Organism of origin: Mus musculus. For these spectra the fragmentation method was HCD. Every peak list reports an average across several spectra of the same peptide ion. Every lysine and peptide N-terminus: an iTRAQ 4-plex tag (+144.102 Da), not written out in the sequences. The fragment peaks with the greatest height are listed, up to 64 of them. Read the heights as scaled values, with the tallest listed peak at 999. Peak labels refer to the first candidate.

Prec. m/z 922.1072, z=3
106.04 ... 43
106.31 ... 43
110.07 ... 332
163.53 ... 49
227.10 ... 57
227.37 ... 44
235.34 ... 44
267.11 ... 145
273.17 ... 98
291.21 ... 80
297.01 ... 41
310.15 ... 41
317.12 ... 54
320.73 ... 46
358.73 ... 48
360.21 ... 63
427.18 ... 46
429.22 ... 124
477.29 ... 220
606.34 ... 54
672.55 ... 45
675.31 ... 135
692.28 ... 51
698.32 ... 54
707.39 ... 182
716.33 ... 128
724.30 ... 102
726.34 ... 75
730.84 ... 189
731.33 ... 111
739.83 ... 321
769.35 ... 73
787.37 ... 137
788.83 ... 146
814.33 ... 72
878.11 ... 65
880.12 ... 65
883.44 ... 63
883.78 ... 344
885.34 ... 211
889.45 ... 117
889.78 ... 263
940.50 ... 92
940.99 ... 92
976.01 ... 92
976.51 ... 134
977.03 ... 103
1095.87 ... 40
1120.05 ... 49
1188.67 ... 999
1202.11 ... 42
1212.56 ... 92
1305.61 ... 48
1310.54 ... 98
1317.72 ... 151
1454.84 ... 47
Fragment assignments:
y9: 1188.67
Imm-H: 110.07
b13-H3PO4(2+): 739.83
parent-H3PO4(3+) isotope: 889.78
y2: 477.29
b7: 885.34
y4: 707.39
y10: 1317.72
b13(2+): 788.83
internal HE: 267.11
b7-H3PO4: 787.37
b12-H3PO4(2+): 675.31
y16(2+) isotope: 976.51
b6-H3PO4: 716.33
b3-H3PO4: 429.22
parent-H3PO4(3+): 889.45
y16(2+) 2nd isotope: 977.03
b12(2+): 724.30
b11: 1310.54
b1: 273.17
y16(2+): 976.01
y15(2+): 940.50
y15(2+) isotope: 940.99
b11-H3PO4: 1212.56
y1: 291.21
b6: 814.33
y14-NH3(2+): 883.44
b2: 360.21
internal PE: 227.10
y3: 606.34
Leading candidate: QSS[+79.9663]TADAPEAQHEPGITITEWK [likely, 80%] / QS[+79.9663]STADAPEAQHEPGITITEWK [unlikely, 10%] / QSST[+79.9663]ADAPEAQHEPGITITEWK [unlikely, 10%]
Protein: Phosphorylase b kinase regulatory subunit beta (Phkb, Q7TSH2)
Protein's organism: Mus musculus